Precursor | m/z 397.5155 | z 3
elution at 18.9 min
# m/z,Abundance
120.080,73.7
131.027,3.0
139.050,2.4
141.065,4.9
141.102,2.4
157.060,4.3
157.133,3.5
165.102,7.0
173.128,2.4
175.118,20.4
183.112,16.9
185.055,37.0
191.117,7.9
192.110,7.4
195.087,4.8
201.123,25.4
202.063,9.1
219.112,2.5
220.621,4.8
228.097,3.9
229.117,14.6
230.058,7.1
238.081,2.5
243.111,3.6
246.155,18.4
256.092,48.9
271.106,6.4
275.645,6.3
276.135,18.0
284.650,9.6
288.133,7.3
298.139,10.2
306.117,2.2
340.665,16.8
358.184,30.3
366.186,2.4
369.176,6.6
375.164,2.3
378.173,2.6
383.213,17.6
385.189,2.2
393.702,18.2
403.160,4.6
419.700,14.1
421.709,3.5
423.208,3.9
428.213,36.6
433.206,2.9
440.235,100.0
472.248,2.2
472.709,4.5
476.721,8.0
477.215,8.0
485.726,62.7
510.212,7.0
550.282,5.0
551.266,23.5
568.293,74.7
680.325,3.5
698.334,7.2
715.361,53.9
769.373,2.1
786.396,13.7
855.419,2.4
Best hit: none found
Precursor neutral mass: 1189.525 Da

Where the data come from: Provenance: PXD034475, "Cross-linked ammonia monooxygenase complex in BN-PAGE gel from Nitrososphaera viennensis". In terms of species, the sample is from Nitrososphaera viennensis EN76. Protease used: trypsin. Spectra from Q Exactive HF, fragmentation method HCD.